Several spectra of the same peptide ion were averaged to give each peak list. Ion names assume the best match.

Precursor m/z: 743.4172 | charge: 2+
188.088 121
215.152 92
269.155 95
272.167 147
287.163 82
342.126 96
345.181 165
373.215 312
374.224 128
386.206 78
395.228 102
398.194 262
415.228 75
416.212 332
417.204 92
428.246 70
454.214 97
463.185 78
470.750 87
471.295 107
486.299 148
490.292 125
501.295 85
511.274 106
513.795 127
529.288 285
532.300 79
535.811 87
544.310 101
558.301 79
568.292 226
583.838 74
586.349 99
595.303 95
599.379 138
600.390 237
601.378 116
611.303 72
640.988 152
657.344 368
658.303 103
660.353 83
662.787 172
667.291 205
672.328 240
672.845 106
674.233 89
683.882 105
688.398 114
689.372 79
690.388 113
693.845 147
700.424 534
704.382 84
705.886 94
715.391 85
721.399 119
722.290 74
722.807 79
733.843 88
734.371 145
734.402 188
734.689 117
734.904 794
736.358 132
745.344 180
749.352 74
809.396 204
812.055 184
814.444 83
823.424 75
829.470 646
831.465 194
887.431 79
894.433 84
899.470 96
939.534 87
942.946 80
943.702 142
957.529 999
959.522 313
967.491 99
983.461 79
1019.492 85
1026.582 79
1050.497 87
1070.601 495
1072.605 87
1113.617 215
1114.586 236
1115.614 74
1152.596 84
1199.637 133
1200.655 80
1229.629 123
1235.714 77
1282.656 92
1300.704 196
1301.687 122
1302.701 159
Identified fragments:
- 272.17: y2
- 373.22: y3
- 486.30: y4
- 599.38: y5
- 700.42: y6
- 829.47: y7
- 415.23: y7++
- 957.53: y8
- 1070.60: y9
- 535.81: y9++
- 1199.64: y10
- 1300.70: y11
- 287.16: b3
- 416.21: b4
- 529.29: b5
- 657.34: b6
- 887.43: b8
- 1113.62: b10
- 939.53: y8-H2O
- 470.75: y8-NH3++
- 1282.66: y11-H2O
- 705.89: y12-H2O++
- 269.16: b3-H2O
- 398.19: b4-H2O
- 511.27: b5-H2O
- 983.46: b9-NH3
- 501.30: a5
- 734.40: p-H2O++
- 734.90: p-NH3++
- 374.22: y3 M+1
- 1200.66: y10 M+1
- 1301.69: y11 M+1
- 1302.70: y11 M+2
Assignment: GKTEIQETLLTPR, 0.99
Elemental formula: C64H112N18O22
Residues whose order the peaks leave open: G1-K2, P12-R13

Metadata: Sampled organism(s): Zea mays. Precursor fragmentation: CID.